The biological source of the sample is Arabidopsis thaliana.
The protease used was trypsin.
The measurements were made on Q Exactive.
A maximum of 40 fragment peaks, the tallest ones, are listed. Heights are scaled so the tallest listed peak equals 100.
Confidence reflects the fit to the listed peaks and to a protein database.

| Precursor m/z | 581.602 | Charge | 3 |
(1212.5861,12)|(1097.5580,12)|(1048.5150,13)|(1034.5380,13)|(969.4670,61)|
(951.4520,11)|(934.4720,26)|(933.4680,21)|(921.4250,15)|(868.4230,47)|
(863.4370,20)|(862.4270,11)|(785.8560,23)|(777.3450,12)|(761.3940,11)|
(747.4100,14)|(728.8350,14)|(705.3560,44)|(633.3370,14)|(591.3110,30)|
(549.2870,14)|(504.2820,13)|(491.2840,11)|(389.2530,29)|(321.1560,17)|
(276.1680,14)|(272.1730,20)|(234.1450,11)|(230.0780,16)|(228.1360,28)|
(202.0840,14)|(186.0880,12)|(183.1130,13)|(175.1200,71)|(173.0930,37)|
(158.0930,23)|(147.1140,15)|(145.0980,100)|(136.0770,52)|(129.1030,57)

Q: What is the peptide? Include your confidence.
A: TANDEDKTYNSDITR [very high]

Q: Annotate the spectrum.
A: 145.0980 = a2+, 175.1200 = y1+, 969.4670 = y8+, 136.0770 = immonium Y, 868.4230 = y7+, 705.3560 = y6+, 173.0930 = b2+, 591.3110 = y5+, 389.2530 = y3+, 158.0930 = y1-NH3+, 785.8560 = y13++, 230.0780 = internal-ND, 728.8350 = y12++, 276.1680 = y2+, 549.2870 = y9++, 202.0840 = internal-NS, 504.2820 = y4+, 777.3450 = y13-NH3++, 1212.5861 = y10+, 186.0880 = internal-AN, 1097.5580 = y9+, 951.4520 = y8-H2O+

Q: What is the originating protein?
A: Villin-4 (VLN4, O65570), residues 241 to 255; the same sequence is also encoded elsewhere (other genes: 1).

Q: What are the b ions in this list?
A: b2.

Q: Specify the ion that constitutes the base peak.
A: The signal at m/z 145.0980 is annotated a2+: the first 2 residues (TA), charge 1+, minus CO.

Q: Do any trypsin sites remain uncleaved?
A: 1, after K7.